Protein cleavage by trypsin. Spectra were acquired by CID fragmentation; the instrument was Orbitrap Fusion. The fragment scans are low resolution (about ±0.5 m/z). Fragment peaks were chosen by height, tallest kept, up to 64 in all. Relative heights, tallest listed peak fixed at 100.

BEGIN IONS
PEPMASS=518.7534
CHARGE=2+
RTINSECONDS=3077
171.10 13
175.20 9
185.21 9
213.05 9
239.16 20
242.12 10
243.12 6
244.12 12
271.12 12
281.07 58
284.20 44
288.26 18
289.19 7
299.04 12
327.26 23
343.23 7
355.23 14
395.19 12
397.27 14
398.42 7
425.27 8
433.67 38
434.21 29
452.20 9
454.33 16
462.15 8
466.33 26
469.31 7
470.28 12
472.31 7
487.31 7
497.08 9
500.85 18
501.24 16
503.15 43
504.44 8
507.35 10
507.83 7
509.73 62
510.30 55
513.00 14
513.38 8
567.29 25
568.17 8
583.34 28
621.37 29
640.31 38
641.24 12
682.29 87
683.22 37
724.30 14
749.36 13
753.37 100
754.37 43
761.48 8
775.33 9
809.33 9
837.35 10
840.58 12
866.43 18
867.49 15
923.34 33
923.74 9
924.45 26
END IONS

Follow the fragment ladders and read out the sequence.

Neutral mass 1035.492 Da (precursor m/z 518.7534, 2+).

y series, read from the C-terminus, starting from water plus a proton (19.018):
y1 175.20: +156.18 = R
y3 452.20: +277.00 = a gap that fits N + Y (order open)
y4 567.29: +115.09 = D
y5 682.29: +115.00 = D
y6 753.37: +71.08 = A
y7 866.43: +113.06 = L/I
y8 923.34: +56.91 = G
Between the last y ion and the whole peptide (MH+): 113.16 = L/I

From a start of one proton (1.007), the b ions read from the N-terminal end:
b2 171.10: +170.09 = a gap that fits A + V, or G + L/I (order open)
b3 284.20: +113.10 = L/I
b4 355.23: +71.03 = A
b5 470.28: +115.05 = D

Together the steps give LGLADD<gap 277.00>R, with each open stretch written as its mass. Any L could be I.

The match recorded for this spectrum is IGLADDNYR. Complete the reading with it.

Gap 277.00 -> NY (277.106)
Peptide mass: 1035.499 Da (calculated).

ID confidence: firm, 99%
What each peak is:
753.37  y6
682.29  y5
509.73  precursor-H2O 2+
284.20  b3
754.37  y6 13C
433.67  y7 2+
683.22  y5 13C
923.34  y8
567.29  y4
327.26  a4
866.43  y7
355.23  b4
171.10  b2
470.28  b5
175.20  y1
452.20  y3
568.17  y4 13C
462.15  y8 2+